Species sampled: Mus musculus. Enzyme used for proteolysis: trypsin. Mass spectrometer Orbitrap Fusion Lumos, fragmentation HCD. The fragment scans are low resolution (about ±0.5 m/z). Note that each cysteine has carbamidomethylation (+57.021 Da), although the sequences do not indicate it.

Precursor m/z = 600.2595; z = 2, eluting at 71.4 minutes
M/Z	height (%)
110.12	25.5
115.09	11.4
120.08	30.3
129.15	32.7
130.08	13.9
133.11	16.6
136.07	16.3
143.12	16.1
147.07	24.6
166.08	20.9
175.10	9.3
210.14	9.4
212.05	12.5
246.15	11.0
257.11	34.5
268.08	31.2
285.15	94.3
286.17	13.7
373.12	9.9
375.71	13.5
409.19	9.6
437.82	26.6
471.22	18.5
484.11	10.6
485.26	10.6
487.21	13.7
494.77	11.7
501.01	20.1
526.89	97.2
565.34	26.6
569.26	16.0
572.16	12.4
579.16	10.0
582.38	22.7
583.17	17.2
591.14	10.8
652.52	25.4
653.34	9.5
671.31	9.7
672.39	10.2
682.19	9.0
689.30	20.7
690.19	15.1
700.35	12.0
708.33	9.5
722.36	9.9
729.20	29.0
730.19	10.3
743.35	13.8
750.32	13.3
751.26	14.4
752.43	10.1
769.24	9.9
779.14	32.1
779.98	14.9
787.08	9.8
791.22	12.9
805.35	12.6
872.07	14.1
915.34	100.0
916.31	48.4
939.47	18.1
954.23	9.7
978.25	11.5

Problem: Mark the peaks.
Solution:
y1 147.07
y2 246.15
y3 409.19
y4 569.26
y5 729.20
y6 915.34
y7++ 526.89
b2 285.15
b3 471.22
b5 791.22
b6 954.23
y1-H2O 129.15
a2 257.11
p-H2O++ 591.14
immonium H 110.12
immonium Y 136.07
y5 iso1 730.19
y6 iso1 916.31

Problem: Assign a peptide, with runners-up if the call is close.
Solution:
  FHWCCYVK: 0.99

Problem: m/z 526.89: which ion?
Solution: The signal at m/z 526.89 corresponds to y7++, namely the last 7 residues (HWCCYVK), charge 2+.

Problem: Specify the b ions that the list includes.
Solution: b2, b3, b5 and b6.